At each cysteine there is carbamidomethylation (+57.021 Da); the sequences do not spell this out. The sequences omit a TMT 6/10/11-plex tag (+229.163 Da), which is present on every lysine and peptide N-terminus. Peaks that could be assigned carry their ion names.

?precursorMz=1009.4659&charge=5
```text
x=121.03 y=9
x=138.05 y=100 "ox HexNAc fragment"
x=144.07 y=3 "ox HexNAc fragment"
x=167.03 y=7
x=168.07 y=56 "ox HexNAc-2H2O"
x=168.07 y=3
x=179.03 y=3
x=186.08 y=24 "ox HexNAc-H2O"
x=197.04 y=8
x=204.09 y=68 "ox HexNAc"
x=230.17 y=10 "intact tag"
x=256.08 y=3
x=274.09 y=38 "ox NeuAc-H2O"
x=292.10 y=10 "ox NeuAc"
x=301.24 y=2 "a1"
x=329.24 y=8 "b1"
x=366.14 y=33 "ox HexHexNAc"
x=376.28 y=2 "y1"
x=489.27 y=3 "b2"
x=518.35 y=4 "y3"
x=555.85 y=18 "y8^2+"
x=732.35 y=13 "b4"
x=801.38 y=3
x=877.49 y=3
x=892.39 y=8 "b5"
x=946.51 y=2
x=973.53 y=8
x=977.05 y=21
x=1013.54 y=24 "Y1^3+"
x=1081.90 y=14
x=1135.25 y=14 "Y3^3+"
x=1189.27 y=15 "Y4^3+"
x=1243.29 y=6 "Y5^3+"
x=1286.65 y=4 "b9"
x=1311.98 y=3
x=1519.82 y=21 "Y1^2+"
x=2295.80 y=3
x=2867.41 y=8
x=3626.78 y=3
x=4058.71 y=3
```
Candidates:
* VCQDCPLLAPLNDTRVVHAAK, glycosylated (about 2206 Da of glycan, composition uncertain), taking the precursor as the M+2 isotope peak [fairly high]

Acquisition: Sample: Homo sapiens. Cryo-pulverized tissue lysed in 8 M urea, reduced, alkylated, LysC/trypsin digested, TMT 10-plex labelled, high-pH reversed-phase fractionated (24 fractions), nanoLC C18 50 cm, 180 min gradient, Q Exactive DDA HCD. Sample conditions: material: lung tissue; clinical group: never-smoker lung adenocarcinoma without EGFR or ALK alteration; extract: tryptic peptides, high-pH reversed-phase fraction, global proteome; fraction: 12. Digested with trypsin. Spectra from Q Exactive, fragmentation method HCD.